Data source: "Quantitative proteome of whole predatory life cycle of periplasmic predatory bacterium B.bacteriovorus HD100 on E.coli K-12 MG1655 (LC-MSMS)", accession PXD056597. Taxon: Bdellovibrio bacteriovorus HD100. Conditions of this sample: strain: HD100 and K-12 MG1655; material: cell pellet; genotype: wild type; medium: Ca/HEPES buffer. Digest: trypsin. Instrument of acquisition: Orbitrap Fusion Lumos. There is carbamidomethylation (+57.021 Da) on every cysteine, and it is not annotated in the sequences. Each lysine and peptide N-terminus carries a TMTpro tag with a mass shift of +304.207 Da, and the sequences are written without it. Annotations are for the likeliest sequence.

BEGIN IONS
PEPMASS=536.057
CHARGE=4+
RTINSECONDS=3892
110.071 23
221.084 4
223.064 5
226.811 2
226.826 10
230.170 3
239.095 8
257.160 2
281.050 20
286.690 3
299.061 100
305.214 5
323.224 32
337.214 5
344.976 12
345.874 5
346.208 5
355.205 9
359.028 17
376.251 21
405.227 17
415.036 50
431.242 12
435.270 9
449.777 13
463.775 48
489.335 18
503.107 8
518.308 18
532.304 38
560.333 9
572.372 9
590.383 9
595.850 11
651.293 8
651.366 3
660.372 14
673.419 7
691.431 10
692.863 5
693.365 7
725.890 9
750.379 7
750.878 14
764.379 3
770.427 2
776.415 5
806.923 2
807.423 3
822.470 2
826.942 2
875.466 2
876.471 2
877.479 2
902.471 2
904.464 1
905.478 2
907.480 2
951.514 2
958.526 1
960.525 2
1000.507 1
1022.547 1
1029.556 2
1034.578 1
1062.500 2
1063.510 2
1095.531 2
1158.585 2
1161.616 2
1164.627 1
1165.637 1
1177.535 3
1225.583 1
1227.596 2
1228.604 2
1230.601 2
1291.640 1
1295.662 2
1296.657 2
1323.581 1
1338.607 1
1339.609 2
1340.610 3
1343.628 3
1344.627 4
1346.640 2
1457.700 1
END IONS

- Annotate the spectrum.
  110.071 imm(H)
305.214 cleaved tag
376.251 b1+
435.270 y3+
489.335 b2+
560.333 y6++
572.372 b3-H2O+
590.383 b3+
595.850 y7++
651.366 y8-H2O++
660.372 y8++
673.419 b4-H2O+
691.431 b4+
725.890 y9++
776.415 y10++
822.470 b5+
826.942 y11++
951.514 b6+
1022.547 b7+

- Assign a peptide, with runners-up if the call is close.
  ALTTMEAHKDLFR
P(correct): 99%

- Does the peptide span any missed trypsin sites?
  1, namely after K9.

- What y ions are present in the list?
  y3, y6, y7, y8, y9, y10 and y11.

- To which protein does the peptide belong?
  Putative soluble lytic transglycosylase (mltE, Q6MNV6), residues 109 to 121.